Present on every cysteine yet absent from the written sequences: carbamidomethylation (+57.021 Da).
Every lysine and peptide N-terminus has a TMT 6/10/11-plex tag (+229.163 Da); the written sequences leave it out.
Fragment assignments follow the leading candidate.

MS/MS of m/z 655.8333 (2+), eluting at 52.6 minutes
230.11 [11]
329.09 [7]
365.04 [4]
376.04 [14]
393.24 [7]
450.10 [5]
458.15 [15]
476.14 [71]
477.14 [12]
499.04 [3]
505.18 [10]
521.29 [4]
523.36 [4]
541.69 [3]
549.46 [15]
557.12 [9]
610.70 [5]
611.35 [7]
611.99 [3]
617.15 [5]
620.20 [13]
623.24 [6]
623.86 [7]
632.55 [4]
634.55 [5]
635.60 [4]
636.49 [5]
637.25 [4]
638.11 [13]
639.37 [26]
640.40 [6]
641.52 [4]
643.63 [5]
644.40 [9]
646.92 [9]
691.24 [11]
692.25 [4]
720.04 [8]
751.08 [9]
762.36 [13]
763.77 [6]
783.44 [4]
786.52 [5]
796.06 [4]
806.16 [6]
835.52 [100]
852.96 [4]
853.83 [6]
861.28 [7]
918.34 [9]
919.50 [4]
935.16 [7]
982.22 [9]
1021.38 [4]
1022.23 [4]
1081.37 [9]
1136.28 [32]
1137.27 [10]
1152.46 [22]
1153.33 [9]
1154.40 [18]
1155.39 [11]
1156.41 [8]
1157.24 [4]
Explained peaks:
ion	m/z
y3 +WDR	476.14
y7	982.22
b1 +V	329.09
b2 +E	458.15
b3 +V	557.12
b5 +YD	835.52
b6 +W	1021.38
b7 +D	1136.28
p-H2O(2+)	646.92
y3 iso1	477.14
b7 iso1	1137.27
Sequence: VEVYDWDR
Confidence in the match: 0.95
Modifications: only the fixed ones | Elemental formula: C57[13C]4H88N13[15N]O18 | Theoretical neutral mass: 1309.6506 Da | Precursor error: +1.1 ppm | Intensity explained: 41% | Bonds covered: 6 of 7 | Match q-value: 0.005 | Observed mass: 1309.652 Da

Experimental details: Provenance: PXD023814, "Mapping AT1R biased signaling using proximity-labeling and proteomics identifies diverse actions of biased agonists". The specimen is from Homo sapiens. Experimental condition: material: cells (streptavidin-enriched proximity-labeled proteins); genotype: doxycycline-inducible AT1R-APEX overexpression; extract: biotin-streptavidin enrichment; method: TMT multiplexed labeling, Orbitrap. Peptides were generated by digestion with trypsin. Spectra were acquired by CID fragmentation. Fragment tolerance: 0.5 m/z.